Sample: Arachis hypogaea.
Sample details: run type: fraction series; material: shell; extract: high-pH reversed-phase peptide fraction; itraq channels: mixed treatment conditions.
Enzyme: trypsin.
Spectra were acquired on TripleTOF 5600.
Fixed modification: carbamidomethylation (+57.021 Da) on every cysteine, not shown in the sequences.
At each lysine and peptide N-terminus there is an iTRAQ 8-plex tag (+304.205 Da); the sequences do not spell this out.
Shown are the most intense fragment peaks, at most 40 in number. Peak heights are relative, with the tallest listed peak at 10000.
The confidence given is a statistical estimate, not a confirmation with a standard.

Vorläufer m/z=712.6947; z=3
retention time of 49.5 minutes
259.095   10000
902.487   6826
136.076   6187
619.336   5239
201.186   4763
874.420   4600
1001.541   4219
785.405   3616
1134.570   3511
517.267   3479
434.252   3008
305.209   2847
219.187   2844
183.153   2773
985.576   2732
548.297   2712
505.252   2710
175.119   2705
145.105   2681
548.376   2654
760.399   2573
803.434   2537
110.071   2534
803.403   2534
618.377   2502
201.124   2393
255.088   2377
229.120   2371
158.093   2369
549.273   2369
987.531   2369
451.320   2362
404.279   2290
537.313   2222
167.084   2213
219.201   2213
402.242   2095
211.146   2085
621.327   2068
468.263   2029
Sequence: ENAPSVVFIDELDAVGR isolated at M+1, probable
Modifications: only the fixed ones
Chemical formula: C87[13C]7H151N24[15N]O31
Backbone bonds with an ion: 11 of 16
Neutral mass: 2135.062 Da (M+1 peak)
Peak assignments: y(1) 175.119, y(4) 402.242, y(5) 517.267, y(8) 874.420, y(9) 987.531, y(10) 1134.570, b(1) 434.252, b(2) 548.297, b(3) 619.336, b(5) 803.434, b(6) 902.487, b(7) 1001.541, y(1)-NH3 158.093, b(5)-H2O 785.405, whole tag 305.209